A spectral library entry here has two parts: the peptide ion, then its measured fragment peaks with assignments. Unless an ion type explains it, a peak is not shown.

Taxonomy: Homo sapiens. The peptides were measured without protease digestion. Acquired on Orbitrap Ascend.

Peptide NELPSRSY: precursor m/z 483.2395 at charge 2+
(182.081,100%)(y1)  (136.076,72%)(immonium Y)  (609.300,56%)(y5)  (722.385,22%)(y6)  (269.113,18%)(y2)  (216.098,13%)(a2)  (244.093,11%)(b2)  (357.177,9%)(b3)  (226.082,7%)(b2-H2O)
ID confidence: 95%

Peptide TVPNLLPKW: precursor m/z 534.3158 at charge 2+
(867.509,100%)(y7)  (173.128,30%)(a2)  (430.245,21%)(y3)  (226.155,13%)(PK internal)  (205.097,10%)(y1)  (325.188,9%)(PNL internal)  (201.123,8%)(b2)  (212.103,8%)(PN internal)  (850.485,7%)(y7-NH3)  (159.092,6%)(immonium W)
(656.416,5%)(y5)  (770.457,5%)(y6)  (438.271,5%)(PNLL internal)  (543.330,3%)(y4)  (663.421,3%)(PNLLPK internal)  (183.113,3%)(b2-H2O)  (197.129,2%)(VP internal)
ID confidence: 99%

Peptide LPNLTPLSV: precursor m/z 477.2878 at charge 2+
(205.118,100%)(y2)  (539.320,80%)(b5)  (749.457,48%)(b7)  (325.187,37%)(b3)  (521.308,33%)(b5-H2O)  (426.235,30%)(PNLT internal)  (118.086,28%)(y1)  (183.149,22%)(a2)  (397.245,19%)(y4-H2O)  (818.476,16%)(b8-H2O)
(438.272,15%)(b4)  (298.177,15%)(PLS internal)  (187.109,15%)(y2-H2O)  (731.446,15%)(b7-H2O)  (211.145,14%)(b2)  (721.462,13%)(a7)  (618.364,11%)(b6-H2O)  (280.167,10%)(PLS-H2O internal)  (819.467,10%)(b8-NH3)  (415.255,9%)(y4)
(511.322,9%)(a5)  (636.376,9%)(b6)
ID confidence: 90%
Other contenders: PLNLTPLSV, 5%